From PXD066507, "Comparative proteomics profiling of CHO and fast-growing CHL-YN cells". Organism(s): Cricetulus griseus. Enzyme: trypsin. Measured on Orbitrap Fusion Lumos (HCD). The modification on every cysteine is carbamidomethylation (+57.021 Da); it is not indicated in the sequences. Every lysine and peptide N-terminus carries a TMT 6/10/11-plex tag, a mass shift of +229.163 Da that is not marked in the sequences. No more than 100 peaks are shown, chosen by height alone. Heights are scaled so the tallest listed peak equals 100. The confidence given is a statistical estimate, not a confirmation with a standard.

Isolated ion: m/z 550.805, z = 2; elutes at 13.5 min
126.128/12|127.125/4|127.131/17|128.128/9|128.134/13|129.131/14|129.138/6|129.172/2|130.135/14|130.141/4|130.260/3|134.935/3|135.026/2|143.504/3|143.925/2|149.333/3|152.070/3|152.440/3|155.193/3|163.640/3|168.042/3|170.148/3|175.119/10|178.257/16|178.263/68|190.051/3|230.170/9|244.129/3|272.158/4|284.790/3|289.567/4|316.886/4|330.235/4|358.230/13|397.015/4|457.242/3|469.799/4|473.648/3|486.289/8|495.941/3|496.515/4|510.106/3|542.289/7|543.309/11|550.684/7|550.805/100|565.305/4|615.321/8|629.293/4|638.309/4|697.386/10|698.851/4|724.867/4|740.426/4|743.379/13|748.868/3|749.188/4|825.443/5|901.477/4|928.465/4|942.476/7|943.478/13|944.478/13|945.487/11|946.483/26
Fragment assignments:
175.119,y1 +R
615.321,y7
743.379,y8 +Q
358.230,b1 +Q
486.289,b2 +Q
543.309,b3 +G
697.386,b5 +PG
825.443,b7 +AG
330.235,a1
542.289,precursor-NH3++
550.805,precursor++
230.170,tag ion
126.128,reporter ion
127.125,reporter ion
127.131,reporter ion
128.128,reporter ion
128.134,reporter ion
129.131,reporter ion
129.138,reporter ion
130.135,reporter ion
130.141,reporter ion
Peptide: QQGPGAGTR
Match confidence: 99%
Formula: C42[13C]4H78N15[15N]O15 | Theoretical neutral mass: 1099.5937 Da | Cleavages seen: 6 of 8 | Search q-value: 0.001 | Measured neutral mass: 1099.595 Da